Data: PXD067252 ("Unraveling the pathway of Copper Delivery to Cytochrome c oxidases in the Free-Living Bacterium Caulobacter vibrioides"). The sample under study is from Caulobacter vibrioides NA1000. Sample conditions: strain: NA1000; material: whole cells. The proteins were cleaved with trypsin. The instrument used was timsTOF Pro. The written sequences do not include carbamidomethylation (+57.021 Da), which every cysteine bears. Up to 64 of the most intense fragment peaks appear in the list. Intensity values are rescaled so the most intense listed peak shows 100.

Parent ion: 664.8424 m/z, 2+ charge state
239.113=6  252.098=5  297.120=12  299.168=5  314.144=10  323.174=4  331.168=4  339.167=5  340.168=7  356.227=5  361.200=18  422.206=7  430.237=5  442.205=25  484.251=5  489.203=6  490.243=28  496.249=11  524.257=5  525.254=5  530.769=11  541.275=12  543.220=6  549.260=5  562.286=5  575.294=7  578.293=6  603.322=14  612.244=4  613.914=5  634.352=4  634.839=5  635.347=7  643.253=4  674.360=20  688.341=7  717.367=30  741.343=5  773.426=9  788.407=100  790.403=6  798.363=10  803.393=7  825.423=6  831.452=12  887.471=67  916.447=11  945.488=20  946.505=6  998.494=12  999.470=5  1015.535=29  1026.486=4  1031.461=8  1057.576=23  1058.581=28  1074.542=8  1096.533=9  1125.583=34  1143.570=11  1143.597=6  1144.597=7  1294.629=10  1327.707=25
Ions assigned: y2 +WR (361.200), y3 +E (490.243), y4 +L (603.322), y5 +N (717.367), y6 +A (788.407), y7 +V (887.471), y8 +Q (1015.535), y9 +Q (1143.597), b3 +GQQ (314.144), b4 +Q (442.205), b5 +V (541.275), y8-NH3 (998.494), y9-H2O (1125.583), b3-NH3 (297.120), int. QQQV (484.251), y9 M+1 (1144.597)
Proposed peptide: GQQQVANLEWR
Estimated probability: 99%
Runners-up: none in contention
Share of listed intensity explained: 50%
Bond coverage: 8 of 10
From protein: Methionine synthase (CCNA_02221, A0A0H3CA50)
Location: 301-311
Residues whose order the peaks leave open: G1-Q2, W10-R11
Probably mixed in: VAVLGGGVVGSNAAR, 2+, precursor 663.88. Ions: y6 (575.294), y7 (674.360), y8 (773.426), y12 (1057.576)